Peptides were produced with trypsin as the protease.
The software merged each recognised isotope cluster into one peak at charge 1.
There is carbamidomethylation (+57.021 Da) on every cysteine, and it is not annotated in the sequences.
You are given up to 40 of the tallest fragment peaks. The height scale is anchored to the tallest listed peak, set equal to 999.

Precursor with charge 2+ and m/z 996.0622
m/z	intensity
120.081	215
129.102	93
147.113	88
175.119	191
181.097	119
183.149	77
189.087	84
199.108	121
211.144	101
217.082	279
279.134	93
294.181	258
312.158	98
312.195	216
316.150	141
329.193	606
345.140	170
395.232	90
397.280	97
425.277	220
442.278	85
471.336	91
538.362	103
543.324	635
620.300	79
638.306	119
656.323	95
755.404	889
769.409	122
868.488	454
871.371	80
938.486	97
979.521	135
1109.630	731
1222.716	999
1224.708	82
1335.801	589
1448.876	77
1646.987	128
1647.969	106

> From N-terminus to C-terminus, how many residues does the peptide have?
It contains 18 residues.

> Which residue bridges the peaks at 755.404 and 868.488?
The step is 113.084; leucine or isoleucine (L/I) has residue mass 113.084 and matches it.

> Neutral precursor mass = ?
1990.110 Da, calculated as (m/z − 1.00728) × 2.

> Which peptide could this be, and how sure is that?
1. TDQPTLILLQLPDTLPGR | 0.99

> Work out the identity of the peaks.
175.119: y1
329.193: y3
442.278: y4
543.324: y5
755.404: y7
868.488: y8
1109.630: y10
1222.716: y11
1335.801: y12
1448.876: y13
1646.987: y15
217.082: b2
345.140: b3
656.323: b6
769.409: b7
979.521: y9-NH3
189.087: a2
181.097: int PT-H2O
183.149: int LP-CO
199.108: int PT
211.144: int LP
425.277: int PTLI
538.362: int PTLIL

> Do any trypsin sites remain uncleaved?
No.

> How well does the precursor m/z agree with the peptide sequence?
By calculation the m/z is 996.0622, which means an error of 0.0 ppm.

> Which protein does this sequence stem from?
DNA-directed RNA polymerase III subunit RPC4 isoform X1 (LOC118277893, A0A9R0F1X1, Spodoptera frugiperda), residues 233 to 250 (other genes whose proteins hold it: 1).